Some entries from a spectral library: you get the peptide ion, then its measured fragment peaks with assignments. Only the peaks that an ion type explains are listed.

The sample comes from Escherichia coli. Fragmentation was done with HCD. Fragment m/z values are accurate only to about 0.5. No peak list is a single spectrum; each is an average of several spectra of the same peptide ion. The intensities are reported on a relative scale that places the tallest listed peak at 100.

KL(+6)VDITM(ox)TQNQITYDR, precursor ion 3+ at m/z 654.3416
- [288.27,26] (b5 2+)
- [444.43,14] (b4-H2O)
- [453.29,35] (y3)
- [462.36,29] (b4)
- [554.31,100] (y4)
- [648.77,21] (prec-H2O 3+)
- [658.46,20] (b6-H2O)
- [667.39,75] (y5)
- [668.40,29] (y5 isotope)
- [676.44,17] (b6)
- [778.48,16] (y6-NH3)
- [795.47,45] (y6)
- [796.50,19] (y6 isotope)
- [823.58,28] (b7)
- [836.65,32] (b14 2+)
- [892.44,20] (y7-NH3)
- [906.52,14] (b8-H2O)
- [909.51,77] (y7)
- [910.43,38] (y7 isotope)
- [924.56,14] (b8)
- [1037.56,18] (y8)
- [1166.61,15] (b10)
Match confidence: secure

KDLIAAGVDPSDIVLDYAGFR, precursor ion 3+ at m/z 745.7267
- [136.01,63] (Imm-Y)
- [175.13,37] (y1)
- [226.07,44] (b2-H2O or y4 2+)
- [357.35,19] (b3)
- [470.33,24] (b4)
- [541.34,24] (b5)
- [591.91,48] (b12 2+)
- [613.36,28] (y5)
- [728.36,44] (y6)
- [729.41,16] (y6 isotope)
- [768.48,27] (b8)
- [841.48,100] (y7)
- [883.54,48] (b9 or y17 2+)
- [940.49,53] (y8)
- [941.40,28] (y8 isotope)
- [1182.75,45] (b12)
Match confidence: secure